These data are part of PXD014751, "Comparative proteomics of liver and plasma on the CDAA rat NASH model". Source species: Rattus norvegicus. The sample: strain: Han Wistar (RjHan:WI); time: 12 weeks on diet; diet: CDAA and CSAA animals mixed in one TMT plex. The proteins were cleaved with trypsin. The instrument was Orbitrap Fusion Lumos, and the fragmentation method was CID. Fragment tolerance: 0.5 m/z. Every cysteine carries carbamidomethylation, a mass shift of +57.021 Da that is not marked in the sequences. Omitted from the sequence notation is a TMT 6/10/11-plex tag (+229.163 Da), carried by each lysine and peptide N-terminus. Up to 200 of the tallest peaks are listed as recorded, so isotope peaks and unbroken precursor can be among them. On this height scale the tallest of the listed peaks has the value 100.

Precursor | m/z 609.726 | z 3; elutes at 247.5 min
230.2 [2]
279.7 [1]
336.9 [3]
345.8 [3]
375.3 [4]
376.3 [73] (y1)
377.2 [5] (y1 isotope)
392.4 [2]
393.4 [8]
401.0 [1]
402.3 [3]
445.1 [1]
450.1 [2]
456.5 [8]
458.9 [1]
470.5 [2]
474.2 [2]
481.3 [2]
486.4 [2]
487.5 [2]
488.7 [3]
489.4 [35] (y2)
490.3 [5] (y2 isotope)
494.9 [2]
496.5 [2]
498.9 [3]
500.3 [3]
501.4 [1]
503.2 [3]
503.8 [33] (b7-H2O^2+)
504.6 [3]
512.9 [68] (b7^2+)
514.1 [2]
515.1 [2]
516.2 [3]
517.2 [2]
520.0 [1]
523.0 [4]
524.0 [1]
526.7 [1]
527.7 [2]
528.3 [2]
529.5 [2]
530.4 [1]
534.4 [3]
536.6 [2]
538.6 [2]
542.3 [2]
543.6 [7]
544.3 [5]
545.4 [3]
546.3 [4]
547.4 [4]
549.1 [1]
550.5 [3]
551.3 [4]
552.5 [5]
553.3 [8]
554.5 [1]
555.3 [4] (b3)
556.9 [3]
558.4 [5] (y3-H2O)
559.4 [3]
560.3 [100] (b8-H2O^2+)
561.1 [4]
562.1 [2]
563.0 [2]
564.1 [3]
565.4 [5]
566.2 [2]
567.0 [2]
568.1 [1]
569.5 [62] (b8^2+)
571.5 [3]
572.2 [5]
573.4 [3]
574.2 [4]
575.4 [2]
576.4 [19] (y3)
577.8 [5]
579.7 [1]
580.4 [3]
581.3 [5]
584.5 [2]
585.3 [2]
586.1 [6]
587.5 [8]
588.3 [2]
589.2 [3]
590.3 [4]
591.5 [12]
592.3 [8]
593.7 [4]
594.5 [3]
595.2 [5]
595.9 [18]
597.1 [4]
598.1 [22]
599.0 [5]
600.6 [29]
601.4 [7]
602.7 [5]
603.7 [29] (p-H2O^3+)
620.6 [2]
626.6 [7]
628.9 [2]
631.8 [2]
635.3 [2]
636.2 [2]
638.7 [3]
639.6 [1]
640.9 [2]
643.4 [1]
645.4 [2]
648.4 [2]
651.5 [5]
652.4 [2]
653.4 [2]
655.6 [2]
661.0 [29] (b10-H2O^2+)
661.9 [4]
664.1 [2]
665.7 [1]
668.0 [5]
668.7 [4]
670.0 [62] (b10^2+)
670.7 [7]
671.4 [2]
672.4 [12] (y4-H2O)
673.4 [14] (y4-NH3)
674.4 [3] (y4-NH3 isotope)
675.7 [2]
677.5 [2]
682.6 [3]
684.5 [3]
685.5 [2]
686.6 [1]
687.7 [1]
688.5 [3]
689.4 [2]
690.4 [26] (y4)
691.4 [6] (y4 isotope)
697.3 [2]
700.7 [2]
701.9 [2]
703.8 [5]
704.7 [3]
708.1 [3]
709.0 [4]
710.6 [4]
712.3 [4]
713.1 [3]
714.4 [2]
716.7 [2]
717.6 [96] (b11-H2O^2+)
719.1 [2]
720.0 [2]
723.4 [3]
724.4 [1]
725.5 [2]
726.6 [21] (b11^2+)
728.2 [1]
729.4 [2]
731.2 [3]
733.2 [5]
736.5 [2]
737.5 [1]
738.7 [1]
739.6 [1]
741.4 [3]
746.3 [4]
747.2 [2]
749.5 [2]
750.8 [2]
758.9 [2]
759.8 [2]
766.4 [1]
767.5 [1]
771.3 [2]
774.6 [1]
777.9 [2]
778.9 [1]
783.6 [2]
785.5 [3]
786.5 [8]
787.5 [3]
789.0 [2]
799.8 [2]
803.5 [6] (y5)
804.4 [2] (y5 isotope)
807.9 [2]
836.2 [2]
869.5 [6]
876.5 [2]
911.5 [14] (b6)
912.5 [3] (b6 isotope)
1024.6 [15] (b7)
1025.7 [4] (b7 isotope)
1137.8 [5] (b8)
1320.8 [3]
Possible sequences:
1) VLILDQLLNSIK, probability 99%
PTMs: only the fixed ones; Molecular formula: C79[13C]8H153N17[15N]2O22; Monoisotopic mass: 1826.1647 Da; Bonds covered: 7 of 11; Measured neutral mass: 1826.156 Da